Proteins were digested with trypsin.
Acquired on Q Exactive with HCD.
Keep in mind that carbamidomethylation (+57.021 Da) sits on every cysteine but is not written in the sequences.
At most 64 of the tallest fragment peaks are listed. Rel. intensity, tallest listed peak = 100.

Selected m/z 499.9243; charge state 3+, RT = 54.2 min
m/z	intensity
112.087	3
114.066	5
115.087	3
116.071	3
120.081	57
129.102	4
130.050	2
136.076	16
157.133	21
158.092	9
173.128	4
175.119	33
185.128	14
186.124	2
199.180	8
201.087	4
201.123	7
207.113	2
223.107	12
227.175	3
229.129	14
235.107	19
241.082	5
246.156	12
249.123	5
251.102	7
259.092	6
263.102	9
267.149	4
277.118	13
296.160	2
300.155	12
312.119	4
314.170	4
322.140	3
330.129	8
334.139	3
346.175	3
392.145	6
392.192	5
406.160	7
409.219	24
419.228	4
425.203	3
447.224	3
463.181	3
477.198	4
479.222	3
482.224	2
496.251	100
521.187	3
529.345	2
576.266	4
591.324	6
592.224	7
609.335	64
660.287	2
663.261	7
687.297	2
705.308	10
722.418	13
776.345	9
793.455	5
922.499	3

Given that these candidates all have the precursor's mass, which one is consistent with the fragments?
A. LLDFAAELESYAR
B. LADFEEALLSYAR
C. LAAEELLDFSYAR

B
The matched b and y ions number 5 for A, 14 for B and 5 for C.

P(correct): 0.99
What each peak is:
m/z 175.119: y1
m/z 246.156: y2
m/z 409.219: y3
m/z 496.251: y4
m/z 609.335: y5
m/z 722.418: y6
m/z 793.455: y7
m/z 922.499: y8
m/z 185.128: b2
m/z 300.155: b3
m/z 447.224: b4
m/z 576.266: b5
m/z 705.308: b6
m/z 776.345: b7
m/z 158.092: y1-NH3
m/z 229.129: y2-NH3
m/z 392.192: y3-NH3
m/z 479.222: y4-NH3
m/z 591.324: y5-H2O
m/z 687.297: b6-H2O
m/z 157.133: a2
m/z 419.228: a4
m/z 173.128: internal-LS-CO
m/z 199.180: internal-LL-CO
m/z 201.087: internal-EA
m/z 201.123: internal-LS
m/z 207.113: internal-YA-CO
m/z 223.107: internal-SY-CO
m/z 227.175: internal-LL
m/z 235.107: internal-YA
m/z 241.082: internal-EE-H2O
m/z 249.123: internal-FE-CO
m/z 251.102: internal-SY
m/z 259.092: internal-EE
m/z 263.102: internal-DF
m/z 277.118: internal-FE
m/z 296.160: internal-EAL-H2O
m/z 312.119: internal-EEA-H2O
m/z 314.170: internal-EAL
m/z 322.140: internal-SYA
m/z 330.129: internal-EEA
m/z 334.139: internal-ADF
m/z 392.145: internal-DFE
m/z 406.160: internal-FEE
m/z 463.181: internal-ADFE
m/z 477.198: internal-FEEA
m/z 521.187: internal-DFEE
m/z 112.087: immonium R-NH3
m/z 120.081: immonium F
m/z 136.076: immonium Y